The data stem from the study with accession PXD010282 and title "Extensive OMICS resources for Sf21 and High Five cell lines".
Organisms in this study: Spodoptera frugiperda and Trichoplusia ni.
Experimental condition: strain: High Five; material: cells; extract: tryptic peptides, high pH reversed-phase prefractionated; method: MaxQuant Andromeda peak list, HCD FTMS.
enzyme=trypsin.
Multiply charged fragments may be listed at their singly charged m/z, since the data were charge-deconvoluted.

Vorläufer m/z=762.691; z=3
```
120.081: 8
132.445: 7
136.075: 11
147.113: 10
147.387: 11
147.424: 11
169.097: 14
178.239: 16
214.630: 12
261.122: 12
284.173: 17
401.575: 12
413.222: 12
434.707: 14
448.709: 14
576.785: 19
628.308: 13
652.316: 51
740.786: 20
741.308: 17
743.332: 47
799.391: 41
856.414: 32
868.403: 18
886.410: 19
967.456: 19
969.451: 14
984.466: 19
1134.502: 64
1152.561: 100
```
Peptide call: RPPWDFSM(ox)TPAQLDSQEHK
Assignment confidence: very high, 99%
Molecular formula: C100H148N28O32S
Theoretical neutral mass: 2285.0535 Da
Backbone bonds with an ion: 11 of 18
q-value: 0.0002
Order not fixed by the main ion series: R1-D5, M8-T9, P10-A11, S15-Q16
Assigned peaks: y10 = 1152.561; b9 = 1134.502; b5 = 652.316; y6 = 743.332; b6 = 799.391; y7 = 856.414; y10++ = 576.785; b7 = 886.410; y8 = 984.466; y8-NH3 = 967.456; b7-H2O = 868.403; y2 = 284.173; internal-PA = 169.097; b8-CH4SO = 969.451; b7-H2O++ = 434.707; y5 = 628.308; y3 = 413.222; y1 = 147.113; imm F = 120.081